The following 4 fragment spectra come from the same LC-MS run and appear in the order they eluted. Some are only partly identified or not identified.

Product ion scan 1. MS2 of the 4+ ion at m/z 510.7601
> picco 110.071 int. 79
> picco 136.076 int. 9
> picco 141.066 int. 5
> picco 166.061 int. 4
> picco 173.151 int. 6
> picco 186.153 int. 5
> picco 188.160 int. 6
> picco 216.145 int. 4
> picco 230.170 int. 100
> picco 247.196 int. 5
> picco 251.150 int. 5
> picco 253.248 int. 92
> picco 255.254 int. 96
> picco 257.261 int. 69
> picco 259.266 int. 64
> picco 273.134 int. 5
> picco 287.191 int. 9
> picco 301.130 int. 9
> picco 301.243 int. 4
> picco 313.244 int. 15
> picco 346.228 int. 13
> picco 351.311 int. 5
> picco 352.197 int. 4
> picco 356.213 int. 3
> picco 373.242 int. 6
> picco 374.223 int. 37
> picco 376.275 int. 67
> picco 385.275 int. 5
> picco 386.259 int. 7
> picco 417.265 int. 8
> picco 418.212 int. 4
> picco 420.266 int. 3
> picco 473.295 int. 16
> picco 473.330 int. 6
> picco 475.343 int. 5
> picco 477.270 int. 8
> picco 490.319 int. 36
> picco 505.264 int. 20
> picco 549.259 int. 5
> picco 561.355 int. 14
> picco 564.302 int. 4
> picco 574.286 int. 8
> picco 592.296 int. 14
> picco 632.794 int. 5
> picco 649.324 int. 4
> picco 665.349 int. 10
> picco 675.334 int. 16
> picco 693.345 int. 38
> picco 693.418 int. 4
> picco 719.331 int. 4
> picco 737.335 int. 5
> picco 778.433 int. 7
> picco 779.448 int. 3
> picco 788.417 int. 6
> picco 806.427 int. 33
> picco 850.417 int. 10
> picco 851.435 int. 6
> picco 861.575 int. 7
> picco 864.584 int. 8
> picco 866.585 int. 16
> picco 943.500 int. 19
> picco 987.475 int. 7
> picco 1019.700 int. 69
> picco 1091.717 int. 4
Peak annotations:
376.275,y1 +K(tmt)
490.319,y2 +N
561.355,y3 +A
287.191,b1 +(tmt)-G
374.223,b2 +S
737.335,b5 +M(ox)S(fo)T
850.417,b6 +I
987.475,b7 +H
632.794,b9^2+ +YN
473.295,y2-NH3
356.213,b2-H2O
346.228,a2
352.197,TIH internal
110.071,H immonium
136.076,Y immonium
230.170,tag ion
Peptide: (tmt)-GSM(ox)S(fo)TIHYNTNANK(tmt)
P(correct): 50%
Next best: (tmt)-GSM(ox)ST(fo)IHYNTNANK(tmt), probability 35%
Localization is not certain.
Protein match: p54 protein (p54, O49927) | Protein positions: 334-347

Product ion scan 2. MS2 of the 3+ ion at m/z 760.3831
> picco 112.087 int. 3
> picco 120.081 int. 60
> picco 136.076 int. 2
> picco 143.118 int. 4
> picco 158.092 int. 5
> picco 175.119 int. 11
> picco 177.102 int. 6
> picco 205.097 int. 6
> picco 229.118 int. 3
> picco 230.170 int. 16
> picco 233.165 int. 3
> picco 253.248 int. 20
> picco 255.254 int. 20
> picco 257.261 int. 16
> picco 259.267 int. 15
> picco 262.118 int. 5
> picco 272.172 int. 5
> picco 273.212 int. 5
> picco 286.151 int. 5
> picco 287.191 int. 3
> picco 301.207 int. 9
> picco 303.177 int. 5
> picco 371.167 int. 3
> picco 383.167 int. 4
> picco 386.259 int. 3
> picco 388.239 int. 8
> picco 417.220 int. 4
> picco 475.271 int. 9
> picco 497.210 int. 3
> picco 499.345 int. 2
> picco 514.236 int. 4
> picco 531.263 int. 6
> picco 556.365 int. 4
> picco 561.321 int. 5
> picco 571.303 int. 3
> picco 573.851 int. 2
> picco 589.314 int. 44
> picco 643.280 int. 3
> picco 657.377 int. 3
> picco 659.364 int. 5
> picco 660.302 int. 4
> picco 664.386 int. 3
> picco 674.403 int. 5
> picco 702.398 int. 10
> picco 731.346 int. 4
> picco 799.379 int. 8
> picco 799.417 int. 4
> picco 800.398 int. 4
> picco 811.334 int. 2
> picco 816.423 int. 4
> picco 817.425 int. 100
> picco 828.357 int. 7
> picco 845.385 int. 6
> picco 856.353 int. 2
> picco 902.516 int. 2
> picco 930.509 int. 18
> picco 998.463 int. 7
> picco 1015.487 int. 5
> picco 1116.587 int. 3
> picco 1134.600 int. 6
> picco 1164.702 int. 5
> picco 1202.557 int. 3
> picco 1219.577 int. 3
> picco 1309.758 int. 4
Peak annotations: no assignments
Peptide: no peptide assigned

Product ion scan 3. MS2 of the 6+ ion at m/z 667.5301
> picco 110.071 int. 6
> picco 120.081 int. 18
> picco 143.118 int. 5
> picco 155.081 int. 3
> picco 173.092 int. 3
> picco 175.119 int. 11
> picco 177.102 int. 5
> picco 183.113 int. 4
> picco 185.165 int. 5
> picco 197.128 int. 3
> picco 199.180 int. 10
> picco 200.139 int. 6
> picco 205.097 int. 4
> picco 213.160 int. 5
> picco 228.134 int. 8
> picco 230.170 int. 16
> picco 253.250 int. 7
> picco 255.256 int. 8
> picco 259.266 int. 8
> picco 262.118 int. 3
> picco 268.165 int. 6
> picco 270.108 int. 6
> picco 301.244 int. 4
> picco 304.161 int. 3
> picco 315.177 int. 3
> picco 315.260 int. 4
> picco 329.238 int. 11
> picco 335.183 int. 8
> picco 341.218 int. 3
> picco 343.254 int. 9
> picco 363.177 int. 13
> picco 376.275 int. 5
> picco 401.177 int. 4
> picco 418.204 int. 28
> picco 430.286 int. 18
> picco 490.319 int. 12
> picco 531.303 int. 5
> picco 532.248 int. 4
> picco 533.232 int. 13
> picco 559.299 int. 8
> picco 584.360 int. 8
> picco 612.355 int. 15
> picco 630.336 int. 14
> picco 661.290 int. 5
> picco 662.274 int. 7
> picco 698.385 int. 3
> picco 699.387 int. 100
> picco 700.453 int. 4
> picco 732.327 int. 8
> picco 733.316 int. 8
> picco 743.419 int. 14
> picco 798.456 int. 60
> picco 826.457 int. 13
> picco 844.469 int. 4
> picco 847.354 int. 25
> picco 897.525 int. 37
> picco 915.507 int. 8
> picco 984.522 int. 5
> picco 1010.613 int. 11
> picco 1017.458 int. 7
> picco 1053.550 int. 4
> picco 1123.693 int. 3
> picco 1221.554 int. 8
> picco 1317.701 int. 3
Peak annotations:
175.119,y1 +R
304.161,y2 +E
418.204,y3 +N
533.232,y4 +N(deam)
662.274,y5 +E
733.316,y6 +A
847.354,y7 +N
1017.458,y9 +GI
1221.554,y11 +GF
343.254,b1 +(tmt)-L
430.286,b2 +S
584.360,b4 +PG
699.387,b5 +D
798.456,b6 +V
897.525,b7 +V
1010.613,b8 +I
1123.693,b9 +I
401.177,y3-NH3
315.260,a1
155.081,PG internal
173.092,TA internal
177.102,GF-CO internal
185.165,VI-CO internal
197.128,PV internal
200.139,NL-CO internal
205.097,GF internal
213.160,VI internal
228.134,NL internal
262.118,GFG internal
268.165,PVA internal
270.108,PGD internal
341.218,LNL internal
363.177,PAGH internal
559.299,PAGHPV internal
110.071,H immonium
120.081,F immonium
230.170,tag ion
Peptide: (tmt)-LSPGDVVIIPAGHPVAITASSNLNLLGFGINAEN(deam)NER
P(correct): 65%
Next best: (tmt)-LSPGDVVIIPAGHPVAITASSNLNLLGFGIN(deam)AENNER, probability 25%
Localization is not certain.
Protein match: Convicilin (cvc, Q9M3X6) | Protein positions: 508-544

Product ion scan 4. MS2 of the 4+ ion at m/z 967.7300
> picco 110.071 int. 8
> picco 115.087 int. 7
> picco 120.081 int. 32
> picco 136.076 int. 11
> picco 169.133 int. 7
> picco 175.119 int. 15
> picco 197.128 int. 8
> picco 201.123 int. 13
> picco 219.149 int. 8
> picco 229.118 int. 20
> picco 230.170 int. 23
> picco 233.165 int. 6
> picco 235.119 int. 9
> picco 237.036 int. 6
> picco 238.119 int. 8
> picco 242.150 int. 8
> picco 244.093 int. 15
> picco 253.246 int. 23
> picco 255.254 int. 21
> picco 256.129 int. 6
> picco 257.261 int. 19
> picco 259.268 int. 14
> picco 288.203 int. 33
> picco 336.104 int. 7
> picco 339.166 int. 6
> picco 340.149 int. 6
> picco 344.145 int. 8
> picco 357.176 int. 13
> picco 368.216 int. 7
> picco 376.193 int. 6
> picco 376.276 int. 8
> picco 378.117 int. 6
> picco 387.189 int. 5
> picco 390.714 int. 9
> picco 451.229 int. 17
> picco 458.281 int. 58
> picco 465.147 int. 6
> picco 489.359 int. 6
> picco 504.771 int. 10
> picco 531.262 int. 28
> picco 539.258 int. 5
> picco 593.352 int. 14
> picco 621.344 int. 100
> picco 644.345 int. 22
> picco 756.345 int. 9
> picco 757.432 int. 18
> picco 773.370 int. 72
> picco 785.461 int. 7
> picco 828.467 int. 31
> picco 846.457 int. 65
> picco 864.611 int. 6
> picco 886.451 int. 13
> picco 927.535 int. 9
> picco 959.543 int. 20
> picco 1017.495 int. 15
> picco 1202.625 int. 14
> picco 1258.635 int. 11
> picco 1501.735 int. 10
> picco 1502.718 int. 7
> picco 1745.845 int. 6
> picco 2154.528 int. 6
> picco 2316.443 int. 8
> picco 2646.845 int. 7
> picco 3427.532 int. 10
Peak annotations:
175.119,y1 +R
376.193,y3 +NS
539.258,y4 +Y
773.370,y6 +PH
387.189,y6^2+
886.451,y7 +L
1017.495,y8 +M
1258.635,y11 +GAL
1501.735,y13 +NE
458.281,b1 +[+229.1629]-K[+100.0160]
621.344,b2 +Y
846.457,b4 +PQ
959.543,b5 +L
1202.625,b7 +QD
756.345,y6-NH3
1502.718,y26-H2O^2+
593.352,a2
201.123,DL-CO internal
229.118,DL internal
235.119,PH internal
237.036,SC[+45.9877] internal
242.150,QL internal
244.093,QD internal
336.104,VSC[+45.9877] internal
344.145,DLD internal
357.176,LQD internal
378.117,C[+45.9877]VE internal
465.147,SC[+45.9877]VE internal
110.071,H immonium
120.081,F immonium
136.076,Y immonium
230.170,tag ion
Peptide: [+229.1629]-K[+100.0160]YPQLQDLDLFVSC[+45.9877]VEINEGALMLPHYNSR
P(correct): 40%

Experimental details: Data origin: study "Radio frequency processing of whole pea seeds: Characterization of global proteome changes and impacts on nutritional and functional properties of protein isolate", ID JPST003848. The biological material was derived from Lathyrus oleraceus subsp. oleraceus. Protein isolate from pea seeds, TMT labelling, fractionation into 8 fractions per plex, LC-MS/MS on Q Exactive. The sample: material: seed protein isolate. Proteins were subjected to digestion with trypsin. For these measurements the instrument was Q Exactive.